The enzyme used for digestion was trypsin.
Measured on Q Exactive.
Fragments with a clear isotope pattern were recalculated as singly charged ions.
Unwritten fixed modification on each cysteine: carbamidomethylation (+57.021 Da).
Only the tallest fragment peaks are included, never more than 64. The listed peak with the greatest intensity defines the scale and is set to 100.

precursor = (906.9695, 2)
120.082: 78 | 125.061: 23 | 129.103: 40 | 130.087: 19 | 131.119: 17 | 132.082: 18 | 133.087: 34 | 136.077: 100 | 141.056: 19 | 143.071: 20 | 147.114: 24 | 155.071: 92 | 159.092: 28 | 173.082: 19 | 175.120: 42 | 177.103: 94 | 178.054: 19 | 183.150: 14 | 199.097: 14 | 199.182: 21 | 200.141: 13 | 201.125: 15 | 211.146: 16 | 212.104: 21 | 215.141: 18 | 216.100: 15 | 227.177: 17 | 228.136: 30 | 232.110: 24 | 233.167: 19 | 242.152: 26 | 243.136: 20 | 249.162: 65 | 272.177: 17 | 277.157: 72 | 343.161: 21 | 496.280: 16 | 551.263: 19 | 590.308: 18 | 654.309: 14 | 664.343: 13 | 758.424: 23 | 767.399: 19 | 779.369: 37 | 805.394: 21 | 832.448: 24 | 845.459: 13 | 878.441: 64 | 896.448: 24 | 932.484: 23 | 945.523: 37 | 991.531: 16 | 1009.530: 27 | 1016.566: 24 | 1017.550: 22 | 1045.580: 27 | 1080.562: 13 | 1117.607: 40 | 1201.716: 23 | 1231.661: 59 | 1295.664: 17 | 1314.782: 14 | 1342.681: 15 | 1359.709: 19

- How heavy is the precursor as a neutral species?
  First m/z − 1.00728, then × 2: 1811.924 Da.

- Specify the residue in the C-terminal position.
  R, that is, arginine.

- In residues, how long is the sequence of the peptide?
  The peptide is 15 residues long.

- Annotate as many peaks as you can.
  120.082: imm. F, 136.077: imm. Y, 175.120: y1, 249.162: a2, 277.157: b2, 590.308: y5-CH4SO, 654.309: y5, 767.399: y6, 878.441: y7-H2O, 896.448: y7, 945.523: y8-CH4SO, 991.531: y8-H2O, 1009.530: y8, 1016.566: y9-CH4SO, 1080.562: y9, 1117.607: y10-CH4SO, 1231.661: y11-CH4SO, 1295.664: y11, 1359.709: y12-CH4SO

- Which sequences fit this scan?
    YLLQNTALEIFM[Oxidation]ANR | 99%

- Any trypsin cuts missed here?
  The peptide contains none.

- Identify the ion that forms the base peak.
  Peak m/z 136.077 -> imm. Y: the immonium ion of tyrosine.